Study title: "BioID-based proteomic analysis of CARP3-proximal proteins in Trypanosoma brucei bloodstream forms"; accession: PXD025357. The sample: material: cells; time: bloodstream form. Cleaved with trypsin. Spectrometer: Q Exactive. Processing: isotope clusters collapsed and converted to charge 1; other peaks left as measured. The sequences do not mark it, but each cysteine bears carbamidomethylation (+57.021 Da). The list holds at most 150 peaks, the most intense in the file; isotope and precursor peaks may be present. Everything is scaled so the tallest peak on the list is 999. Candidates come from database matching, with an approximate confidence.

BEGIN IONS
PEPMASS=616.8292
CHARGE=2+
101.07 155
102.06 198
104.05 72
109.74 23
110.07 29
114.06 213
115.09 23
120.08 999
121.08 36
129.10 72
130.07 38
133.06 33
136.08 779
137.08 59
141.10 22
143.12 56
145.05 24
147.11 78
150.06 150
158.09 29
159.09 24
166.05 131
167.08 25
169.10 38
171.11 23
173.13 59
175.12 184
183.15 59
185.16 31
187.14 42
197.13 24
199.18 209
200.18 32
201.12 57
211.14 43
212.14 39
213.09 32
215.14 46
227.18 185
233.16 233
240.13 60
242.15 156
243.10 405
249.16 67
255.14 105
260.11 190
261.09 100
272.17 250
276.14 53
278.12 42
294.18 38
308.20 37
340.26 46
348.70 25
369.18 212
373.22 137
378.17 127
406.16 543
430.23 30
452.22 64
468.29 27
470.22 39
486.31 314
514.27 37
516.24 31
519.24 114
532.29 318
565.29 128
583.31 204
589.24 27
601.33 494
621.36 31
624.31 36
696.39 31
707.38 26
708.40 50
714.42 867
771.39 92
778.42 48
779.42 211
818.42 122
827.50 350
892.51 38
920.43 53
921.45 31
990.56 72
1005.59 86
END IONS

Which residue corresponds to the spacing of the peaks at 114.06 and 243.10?
Observed 129.04, residue mass 129.04, matched to glutamate (E).

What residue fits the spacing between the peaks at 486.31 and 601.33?
Gap: 115.02 | Match: aspartate (D) | Residue mass: 115.03

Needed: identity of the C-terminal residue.
R (arginine).

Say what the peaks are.
m/z 175.12: y1
m/z 272.17: y2
m/z 373.22: y3
m/z 486.31: y4
m/z 601.33: y5
m/z 714.42: y6
m/z 827.50: y7
m/z 990.56: y8
m/z 114.06: b1
m/z 243.10: b2
m/z 406.16: b3
m/z 519.24: b4
m/z 158.09: y1-NH3
m/z 255.14: y2-NH3
m/z 468.29: y4-H2O
m/z 378.17: a3
m/z 187.14: int. LT-CO
m/z 197.13: int. LT-H2O
m/z 199.18: int. LI-CO
m/z 215.14: int. LT
m/z 227.18: int. LI
m/z 102.06: imm(E)
m/z 136.08: imm(Y)
m/z 137.08: imm(Y) iso1
m/z 200.18: int. LI-CO iso1

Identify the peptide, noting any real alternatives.
1) [Acetyl]-AEYLIDLTPR (99%)

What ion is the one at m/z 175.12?
m/z: 175.12 | Ion: y1 | Description: the last residue (R), charge 1+

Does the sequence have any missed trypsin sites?
None present.

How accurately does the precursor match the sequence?
Theoretical m/z = 616.8297, thus error = -0.8 ppm.

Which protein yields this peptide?
Nuclear cap-binding protein subunit 2 (Tb06.28P18.1190, Q585L4), residues 2 to 11.